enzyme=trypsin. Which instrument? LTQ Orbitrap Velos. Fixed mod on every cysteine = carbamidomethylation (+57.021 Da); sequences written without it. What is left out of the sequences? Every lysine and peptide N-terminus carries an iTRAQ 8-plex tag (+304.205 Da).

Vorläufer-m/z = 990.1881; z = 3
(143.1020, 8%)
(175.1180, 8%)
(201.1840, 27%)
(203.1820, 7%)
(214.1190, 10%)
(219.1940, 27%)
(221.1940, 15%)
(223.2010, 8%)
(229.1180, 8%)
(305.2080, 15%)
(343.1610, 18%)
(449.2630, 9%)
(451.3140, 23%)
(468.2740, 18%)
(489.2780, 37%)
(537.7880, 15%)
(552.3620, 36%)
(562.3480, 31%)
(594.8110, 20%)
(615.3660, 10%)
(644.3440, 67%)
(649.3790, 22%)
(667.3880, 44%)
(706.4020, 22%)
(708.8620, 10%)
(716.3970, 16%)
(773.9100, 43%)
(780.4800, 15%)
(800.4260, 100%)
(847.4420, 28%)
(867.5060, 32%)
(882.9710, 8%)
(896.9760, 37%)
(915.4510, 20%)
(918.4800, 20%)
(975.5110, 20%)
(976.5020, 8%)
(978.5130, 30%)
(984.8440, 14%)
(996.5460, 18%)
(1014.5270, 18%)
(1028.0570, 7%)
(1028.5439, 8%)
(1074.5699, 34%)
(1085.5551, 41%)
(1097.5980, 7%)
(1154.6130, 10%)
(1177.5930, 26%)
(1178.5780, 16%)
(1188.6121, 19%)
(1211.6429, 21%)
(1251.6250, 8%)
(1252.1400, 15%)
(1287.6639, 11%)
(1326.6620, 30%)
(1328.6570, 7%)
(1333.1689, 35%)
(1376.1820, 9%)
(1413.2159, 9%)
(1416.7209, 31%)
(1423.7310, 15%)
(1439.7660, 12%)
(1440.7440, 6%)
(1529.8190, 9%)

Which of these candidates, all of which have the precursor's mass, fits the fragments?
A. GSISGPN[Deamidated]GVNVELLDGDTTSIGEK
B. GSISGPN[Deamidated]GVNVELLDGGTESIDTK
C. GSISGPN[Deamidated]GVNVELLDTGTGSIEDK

Option B. Per candidate, the matched b and y ions number 16 for A, 22 for B and 15 for C.

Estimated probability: 98%
Interpreted peaks: 667.3880: y(3) | 552.3620: y(2) | 1074.5699: b(9) | 867.5060: y(5) | 562.3480: b(3) | 1416.7209: b(12) | 1326.6620: y(10) | 451.3140: y(1) | 649.3790: b(4) | 706.4020: b(5) | 1211.6429: y(9) | 975.5110: b(8) | 918.4800: b(7) | 1188.6121: b(10) | 343.1610: internal NVE | 996.5460: y(6) | 780.4800: y(4) | 1252.1400: y(22)-NH3(2+) | 1439.7660: y(11) | 1287.6639: b(11) | 1154.6130: y(8) | 449.2630: b(2) | 1529.8190: b(13) | 1251.6250: y(22)-H2O(2+) | 1097.5980: y(7)